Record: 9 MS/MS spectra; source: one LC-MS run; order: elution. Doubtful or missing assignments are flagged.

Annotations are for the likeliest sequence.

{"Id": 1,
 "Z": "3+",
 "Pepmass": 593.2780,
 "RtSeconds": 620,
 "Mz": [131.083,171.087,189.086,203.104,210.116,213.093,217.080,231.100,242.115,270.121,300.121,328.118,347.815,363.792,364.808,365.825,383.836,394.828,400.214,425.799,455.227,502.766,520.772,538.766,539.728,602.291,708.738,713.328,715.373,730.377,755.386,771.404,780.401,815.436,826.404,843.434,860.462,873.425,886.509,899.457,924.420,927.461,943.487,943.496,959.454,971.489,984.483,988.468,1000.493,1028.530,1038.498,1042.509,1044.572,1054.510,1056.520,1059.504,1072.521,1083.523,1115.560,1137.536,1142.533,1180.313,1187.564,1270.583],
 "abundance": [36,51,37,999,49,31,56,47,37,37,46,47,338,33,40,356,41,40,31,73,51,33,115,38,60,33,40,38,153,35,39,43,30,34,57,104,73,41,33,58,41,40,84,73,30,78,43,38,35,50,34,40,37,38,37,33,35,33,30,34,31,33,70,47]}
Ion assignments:
203.10  y2
455.23  b4-NH3
715.37  b6
815.44  a7
826.40  b7-NH3
843.43  b7
943.50  a8
971.49  b8
1187.56  b10
Sequence: LSDRKDQQTDTEGTPS
Reliability: good
Bonds covered: 5 of 15

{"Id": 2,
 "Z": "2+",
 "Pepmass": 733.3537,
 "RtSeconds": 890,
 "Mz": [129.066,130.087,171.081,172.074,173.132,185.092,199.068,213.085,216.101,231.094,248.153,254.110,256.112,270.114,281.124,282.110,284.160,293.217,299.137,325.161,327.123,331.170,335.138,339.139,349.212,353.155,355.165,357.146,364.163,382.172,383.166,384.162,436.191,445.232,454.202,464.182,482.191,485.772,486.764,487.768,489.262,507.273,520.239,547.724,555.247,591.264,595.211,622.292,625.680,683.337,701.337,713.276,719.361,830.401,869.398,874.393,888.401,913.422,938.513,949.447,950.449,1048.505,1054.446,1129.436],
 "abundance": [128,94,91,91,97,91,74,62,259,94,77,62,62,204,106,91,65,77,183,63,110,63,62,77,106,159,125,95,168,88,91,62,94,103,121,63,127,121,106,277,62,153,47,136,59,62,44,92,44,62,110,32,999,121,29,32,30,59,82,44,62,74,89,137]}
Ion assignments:
130.09  y1-NH3
199.07  b2-NH3
216.10  b2
299.14  b3-H2O
349.21  y3
489.26  y5-H2O
507.27  y5
622.29  y6
701.34  y7-H2O
719.36  y7
830.40  y8-H2O
949.45  y9
1048.51  y10
Sequence: TNTTVTEPDGTTTK
Reliability: firm
Bonds covered: 7 of 13

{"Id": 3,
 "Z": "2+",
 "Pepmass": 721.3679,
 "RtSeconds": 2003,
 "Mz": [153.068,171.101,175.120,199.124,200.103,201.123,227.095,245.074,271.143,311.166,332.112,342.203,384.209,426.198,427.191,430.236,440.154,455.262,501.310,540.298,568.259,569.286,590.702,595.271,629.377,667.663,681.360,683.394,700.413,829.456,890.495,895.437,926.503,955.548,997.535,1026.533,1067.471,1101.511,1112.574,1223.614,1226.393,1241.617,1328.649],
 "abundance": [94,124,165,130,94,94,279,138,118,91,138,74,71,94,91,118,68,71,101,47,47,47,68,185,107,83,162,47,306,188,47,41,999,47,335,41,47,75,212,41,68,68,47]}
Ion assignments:
175.12  y1
200.10  int(AQ)
201.12  b2
271.14  int(AQA)
332.11  int(SED)
426.20  int(PEAQ)
501.31  y5
595.27  b6-H2O
629.38  y6
683.39  y7-NH3
700.41  y7
829.46  y8
926.50  y9
997.54  y10
1112.57  y11
1223.61  y12-H2O
1241.62  y12
1328.65  y13
Sequence: LSEDAPEAQAAIAR
Reliability: firm
Bonds covered: 10 of 13

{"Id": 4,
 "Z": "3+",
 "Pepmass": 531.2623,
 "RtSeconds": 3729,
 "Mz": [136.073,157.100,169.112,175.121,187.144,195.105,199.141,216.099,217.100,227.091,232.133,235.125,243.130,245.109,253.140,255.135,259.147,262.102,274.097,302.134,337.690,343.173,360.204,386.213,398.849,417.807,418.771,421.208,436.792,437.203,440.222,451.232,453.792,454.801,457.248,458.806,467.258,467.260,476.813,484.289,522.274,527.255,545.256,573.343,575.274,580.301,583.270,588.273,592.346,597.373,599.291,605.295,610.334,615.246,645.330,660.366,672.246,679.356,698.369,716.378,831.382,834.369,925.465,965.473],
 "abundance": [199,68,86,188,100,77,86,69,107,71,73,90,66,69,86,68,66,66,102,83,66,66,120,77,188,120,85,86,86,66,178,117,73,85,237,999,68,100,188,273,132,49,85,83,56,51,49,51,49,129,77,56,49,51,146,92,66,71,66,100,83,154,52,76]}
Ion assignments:
175.12  y1
343.17  y3-NH3
360.20  y3
440.22  y4-NH3
457.25  y4
527.26  y5-NH3
645.33  y6
698.37  y7-H2O
716.38  y7
831.38  y8
Sequence: NFGDTILDATSPQGR
Reliability: good
Bonds covered: 6 of 14

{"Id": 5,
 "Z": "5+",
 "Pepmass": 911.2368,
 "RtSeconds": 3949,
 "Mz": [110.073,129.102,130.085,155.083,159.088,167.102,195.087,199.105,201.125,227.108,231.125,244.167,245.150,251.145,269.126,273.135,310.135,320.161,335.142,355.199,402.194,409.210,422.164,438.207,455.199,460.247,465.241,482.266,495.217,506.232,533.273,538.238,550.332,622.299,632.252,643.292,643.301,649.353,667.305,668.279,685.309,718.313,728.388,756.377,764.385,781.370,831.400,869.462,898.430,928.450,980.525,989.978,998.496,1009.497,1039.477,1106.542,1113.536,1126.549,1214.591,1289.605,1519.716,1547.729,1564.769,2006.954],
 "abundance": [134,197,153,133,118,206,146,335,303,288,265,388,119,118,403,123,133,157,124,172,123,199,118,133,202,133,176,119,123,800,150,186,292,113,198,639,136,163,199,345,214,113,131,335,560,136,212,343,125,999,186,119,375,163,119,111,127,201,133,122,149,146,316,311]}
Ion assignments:
110.07  immonium H
129.10  y1-H2O
130.09  y1-NH3
195.09  int(HG)
244.17  y2
269.13  int(PGN)
355.20  y3-H2O
465.24  int(PPVNG)
506.23  b4
643.29  b5
643.30  y5-NH3
728.39  a6
756.38  b6
831.40  y7
869.46  b7
898.43  b14-NH3(2+)
928.45  y8
998.50  b8
1039.48  y9-NH3
1113.54  y10
1126.55  b9
1214.59  y11
1289.61  b10
1519.72  a12
1547.73  b12
2006.95  b16
Sequence: YRADHLLEQYEEKHGHPPVNGLADINDPETGQPGNWTEPK
Reliability: good
Bonds covered: 14 of 39

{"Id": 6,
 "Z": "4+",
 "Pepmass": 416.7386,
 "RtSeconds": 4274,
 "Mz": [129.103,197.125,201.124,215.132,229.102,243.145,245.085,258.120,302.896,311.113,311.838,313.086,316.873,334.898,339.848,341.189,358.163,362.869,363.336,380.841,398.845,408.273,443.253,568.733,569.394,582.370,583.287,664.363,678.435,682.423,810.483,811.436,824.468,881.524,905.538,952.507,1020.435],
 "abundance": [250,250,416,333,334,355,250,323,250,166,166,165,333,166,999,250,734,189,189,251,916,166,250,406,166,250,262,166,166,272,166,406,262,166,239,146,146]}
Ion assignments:
129.10  y1-H2O
341.19  y3
358.16  b3
582.37  y5
678.44  y6-NH3
810.48  y7
881.52  y8
Sequence: IEDLQIAADILKGHK
Reliability: good
Bonds covered: 5 of 14

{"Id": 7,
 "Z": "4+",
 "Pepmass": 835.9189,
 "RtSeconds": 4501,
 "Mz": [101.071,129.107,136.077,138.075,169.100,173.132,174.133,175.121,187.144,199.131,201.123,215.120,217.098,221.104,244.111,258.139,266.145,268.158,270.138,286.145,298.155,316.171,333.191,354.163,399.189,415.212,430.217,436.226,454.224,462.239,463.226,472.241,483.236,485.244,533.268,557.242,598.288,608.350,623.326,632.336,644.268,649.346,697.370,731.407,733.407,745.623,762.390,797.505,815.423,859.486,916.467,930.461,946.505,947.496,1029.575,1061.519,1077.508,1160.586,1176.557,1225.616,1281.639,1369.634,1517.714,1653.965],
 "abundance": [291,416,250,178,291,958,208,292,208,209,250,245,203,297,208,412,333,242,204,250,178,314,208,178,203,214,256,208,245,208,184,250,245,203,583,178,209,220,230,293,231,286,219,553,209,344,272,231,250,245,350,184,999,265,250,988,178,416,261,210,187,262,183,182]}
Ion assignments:
101.07  immonium Q
136.08  immonium Y
173.13  a2
175.12  y1
201.12  b2
333.19  y3
462.24  y4
533.27  y5
632.34  y6
731.41  y7
815.42  y16-H2O(2+)
946.51  y9
1061.52  y10
1160.59  y11
Sequence: TVGYGTADAVQAHPEVPAMATIVDSQVVAEGTR
Reliability: good
Bonds covered: 10 of 32

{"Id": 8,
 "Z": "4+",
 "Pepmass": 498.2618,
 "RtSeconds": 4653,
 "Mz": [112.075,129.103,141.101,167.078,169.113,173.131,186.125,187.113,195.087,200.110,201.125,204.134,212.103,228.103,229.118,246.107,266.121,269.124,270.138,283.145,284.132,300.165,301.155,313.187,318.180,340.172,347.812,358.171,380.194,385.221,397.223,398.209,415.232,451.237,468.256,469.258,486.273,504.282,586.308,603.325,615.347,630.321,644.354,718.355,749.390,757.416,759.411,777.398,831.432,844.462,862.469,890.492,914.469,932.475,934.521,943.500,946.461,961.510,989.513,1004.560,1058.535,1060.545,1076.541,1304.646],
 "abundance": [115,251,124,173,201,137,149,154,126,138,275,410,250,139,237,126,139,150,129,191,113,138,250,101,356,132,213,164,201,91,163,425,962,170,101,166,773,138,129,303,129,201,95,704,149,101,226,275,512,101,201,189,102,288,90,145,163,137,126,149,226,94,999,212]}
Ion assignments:
129.10  y1-H2O
186.13  y2-H2O
201.13  int(TV)
204.13  y2
212.10  int(PN)
229.12  int(ID)
246.11  b3
269.12  int(PNG)
300.17  y3-H2O
301.16  y3-NH3
318.18  y3
380.19  b7-H2O(2+)
385.22  int(IDR)
397.22  y4-H2O
398.21  y4-NH3
415.23  y4
486.27  y5
586.31  b11-H2O(2+)
630.32  b6
777.40  b7
914.47  y17-H2O(2+)
943.50  b9-H2O
961.51  b9
1058.54  b10-H2O
1076.54  b10
1304.65  b12
Sequence: SGTIDRFLADLDTVAPNGK
Reliability: firm
Bonds covered: 10 of 18

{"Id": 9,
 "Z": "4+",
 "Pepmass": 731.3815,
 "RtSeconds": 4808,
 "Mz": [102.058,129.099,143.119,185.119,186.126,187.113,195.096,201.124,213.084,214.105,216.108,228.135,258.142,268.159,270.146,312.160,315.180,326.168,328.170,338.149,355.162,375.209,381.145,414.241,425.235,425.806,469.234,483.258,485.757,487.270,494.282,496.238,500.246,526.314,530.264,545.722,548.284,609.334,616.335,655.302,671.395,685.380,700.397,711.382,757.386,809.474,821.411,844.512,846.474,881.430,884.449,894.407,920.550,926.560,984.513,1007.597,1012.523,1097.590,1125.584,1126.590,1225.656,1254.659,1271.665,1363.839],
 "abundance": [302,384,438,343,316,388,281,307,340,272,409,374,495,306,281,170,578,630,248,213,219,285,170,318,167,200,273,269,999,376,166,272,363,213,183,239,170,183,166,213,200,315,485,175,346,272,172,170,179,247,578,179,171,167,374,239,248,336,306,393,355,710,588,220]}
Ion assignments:
143.12  a2
258.14  y2-H2O
700.40  y6
884.45  b8
984.51  a10
1012.52  b10
1097.59  a11
1125.58  b11
1126.59  b11+i
Sequence: GLEVVRDDGAIEKAVDDALAANPDIVEK
Reliability: tentative

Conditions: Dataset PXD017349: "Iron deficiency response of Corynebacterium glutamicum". Derived from Corynebacterium glutamicum ATCC 13032. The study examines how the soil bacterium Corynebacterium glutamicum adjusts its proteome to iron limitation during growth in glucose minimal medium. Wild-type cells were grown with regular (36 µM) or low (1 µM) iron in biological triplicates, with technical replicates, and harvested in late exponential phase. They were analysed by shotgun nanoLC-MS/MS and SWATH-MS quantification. Experimental condition: strain: ATCC 13032; genotype: wild type; material: cells; medium: glucose minimal medium; time: late exponential phase; treatment: regular iron; dose: 36 µM iron. Digestion enzyme: trypsin. Measurements were performed with TripleTOF 6600 as the instrument.